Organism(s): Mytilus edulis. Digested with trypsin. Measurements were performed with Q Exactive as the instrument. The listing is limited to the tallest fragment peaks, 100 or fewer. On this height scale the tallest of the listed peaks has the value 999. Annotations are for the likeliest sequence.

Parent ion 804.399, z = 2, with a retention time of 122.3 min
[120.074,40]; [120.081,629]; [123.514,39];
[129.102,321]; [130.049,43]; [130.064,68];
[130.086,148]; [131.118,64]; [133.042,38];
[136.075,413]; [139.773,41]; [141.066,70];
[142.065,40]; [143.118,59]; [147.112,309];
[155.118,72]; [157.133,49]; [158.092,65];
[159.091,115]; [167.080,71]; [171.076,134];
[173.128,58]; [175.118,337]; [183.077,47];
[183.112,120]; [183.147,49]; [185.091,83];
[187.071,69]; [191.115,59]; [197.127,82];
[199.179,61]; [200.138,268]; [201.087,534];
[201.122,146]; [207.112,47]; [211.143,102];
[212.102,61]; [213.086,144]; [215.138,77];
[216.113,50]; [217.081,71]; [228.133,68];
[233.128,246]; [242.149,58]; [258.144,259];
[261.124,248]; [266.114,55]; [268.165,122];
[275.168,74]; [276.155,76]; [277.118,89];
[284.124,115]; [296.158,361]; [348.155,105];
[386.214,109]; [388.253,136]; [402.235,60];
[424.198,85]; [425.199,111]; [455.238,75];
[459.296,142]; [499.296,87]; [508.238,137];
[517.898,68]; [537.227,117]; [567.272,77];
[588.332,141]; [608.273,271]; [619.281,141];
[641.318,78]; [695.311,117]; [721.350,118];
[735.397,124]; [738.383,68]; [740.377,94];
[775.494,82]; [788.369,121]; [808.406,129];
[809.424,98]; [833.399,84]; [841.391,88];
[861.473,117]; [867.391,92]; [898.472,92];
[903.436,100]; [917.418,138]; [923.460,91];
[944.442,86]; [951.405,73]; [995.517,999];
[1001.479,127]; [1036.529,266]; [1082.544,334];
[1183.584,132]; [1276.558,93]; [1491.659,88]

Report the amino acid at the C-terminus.
Lysine (K).

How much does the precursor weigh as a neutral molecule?
1606.783 Da; that is (m/z − 1.00728) times 2.

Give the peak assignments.
| m/z | ion |
|---|---|
| 147.112 | y1 +K |
| 275.168 | y2 +Q |
| 388.253 | y3 +L |
| 459.296 | y4 +A |
| 588.332 | y5 +E |
| 735.397 | y6 +F |
| 898.472 | y7 +Y |
| 995.517 | y8 +P |
| 1082.544 | y9 +S |
| 1183.584 | y10 +T |
| 296.158 | b3 +[-17.0265]-QLA |
| 425.199 | b4 +E |
| 129.102 | y1-H2O |
| 130.086 | y1-NH3 |
| 258.144 | y2-NH3 |
| 740.377 | y13-NH3^2 |
| 207.112 | b2-H2O |
| 508.238 | b5-H2O |
| 197.127 | a2 |
| 268.165 | a3 |
| 348.155 | int. SPY |
| 537.227 | int. PYFE |
| 721.350 | int. PYFEAL |
| 120.081 | imm F |
| 136.075 | imm Y |

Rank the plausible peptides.
[-17.0265]-QLAETSPYFEALQK
Assignment confidence: confident

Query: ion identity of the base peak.
It is y8 at m/z 995.517: the last 8 residues (PYFEALQK), charge 1+.

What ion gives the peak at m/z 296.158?
You are looking at b3 at m/z 296.158, which corresponds to the first 3 residues (QLA), charge 1+.

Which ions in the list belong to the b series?
b3 and b4.

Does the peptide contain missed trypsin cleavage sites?
There are none.